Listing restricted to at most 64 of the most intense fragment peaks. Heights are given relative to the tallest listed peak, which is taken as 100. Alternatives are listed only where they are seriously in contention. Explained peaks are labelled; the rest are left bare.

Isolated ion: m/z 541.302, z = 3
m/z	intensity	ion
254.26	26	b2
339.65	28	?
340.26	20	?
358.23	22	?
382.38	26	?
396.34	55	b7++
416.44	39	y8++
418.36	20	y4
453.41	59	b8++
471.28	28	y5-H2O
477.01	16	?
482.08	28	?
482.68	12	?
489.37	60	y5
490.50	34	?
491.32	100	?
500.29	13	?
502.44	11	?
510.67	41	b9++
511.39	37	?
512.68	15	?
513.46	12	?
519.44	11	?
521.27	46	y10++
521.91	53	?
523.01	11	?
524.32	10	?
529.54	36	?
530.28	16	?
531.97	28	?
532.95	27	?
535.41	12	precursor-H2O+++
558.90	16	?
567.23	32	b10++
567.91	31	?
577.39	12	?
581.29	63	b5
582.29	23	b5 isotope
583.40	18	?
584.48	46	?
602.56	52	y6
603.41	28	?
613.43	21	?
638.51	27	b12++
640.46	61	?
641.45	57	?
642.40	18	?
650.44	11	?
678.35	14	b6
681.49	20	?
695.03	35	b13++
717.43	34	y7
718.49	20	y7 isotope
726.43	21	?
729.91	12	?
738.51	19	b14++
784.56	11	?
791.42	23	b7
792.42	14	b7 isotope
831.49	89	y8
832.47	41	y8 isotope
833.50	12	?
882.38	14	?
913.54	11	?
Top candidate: RPTPEPLNDLAALSK, 0.99
PTMs: none; Molecular formula: C71H120N20O23; Monoisotopic mass: 1620.8835 Da; Intensity explained: 47%; Source protein: Phospholipase A1 (KP509_02G036600, A0A8T2V7W8); Position in protein: 564-578; Organism: Ceratopteris richardii; Measured neutral mass: 1620.884 Da

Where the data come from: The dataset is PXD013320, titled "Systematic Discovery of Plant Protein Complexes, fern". Sample organism: Ceratopteris richardii. Sample details: run type: fraction series; material: frond extract; extract: native extract, size exclusion chromatography. Proteolytic enzyme: trypsin. Source instrument: Orbitrap Fusion. MS2 resolution: low (0.5 m/z tolerance).